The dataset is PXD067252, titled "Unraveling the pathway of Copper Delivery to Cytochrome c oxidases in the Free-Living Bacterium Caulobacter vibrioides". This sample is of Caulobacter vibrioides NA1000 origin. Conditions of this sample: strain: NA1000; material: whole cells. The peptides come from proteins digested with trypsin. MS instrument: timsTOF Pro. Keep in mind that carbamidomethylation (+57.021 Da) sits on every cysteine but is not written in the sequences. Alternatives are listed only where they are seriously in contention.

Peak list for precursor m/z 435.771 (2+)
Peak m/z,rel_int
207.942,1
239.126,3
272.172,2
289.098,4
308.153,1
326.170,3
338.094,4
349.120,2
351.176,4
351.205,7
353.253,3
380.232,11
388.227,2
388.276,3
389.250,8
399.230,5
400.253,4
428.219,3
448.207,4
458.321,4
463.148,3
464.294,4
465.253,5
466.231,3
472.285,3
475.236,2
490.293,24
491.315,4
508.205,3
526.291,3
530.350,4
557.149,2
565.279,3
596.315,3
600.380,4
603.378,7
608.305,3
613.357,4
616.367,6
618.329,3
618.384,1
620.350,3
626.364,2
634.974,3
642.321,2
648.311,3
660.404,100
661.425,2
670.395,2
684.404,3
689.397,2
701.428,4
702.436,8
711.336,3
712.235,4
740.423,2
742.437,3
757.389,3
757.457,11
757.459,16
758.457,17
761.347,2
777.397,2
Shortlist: {"IPGITITR": "90%"}
Mods: none
Calculated mass: 869.5335 Da
Explained intensity: 42%
Protein match: TonB-dependent receptor (CCNA_02923, A0A0H3CDG0)
Taxon: Caulobacter vibrioides
Observed mass: 869.527 Da
Fragment ions:
y3	389.250
y4-H2O	472.285
y4	490.293
y5	603.378
y6	660.404
y7-NH3	740.423
y7	757.457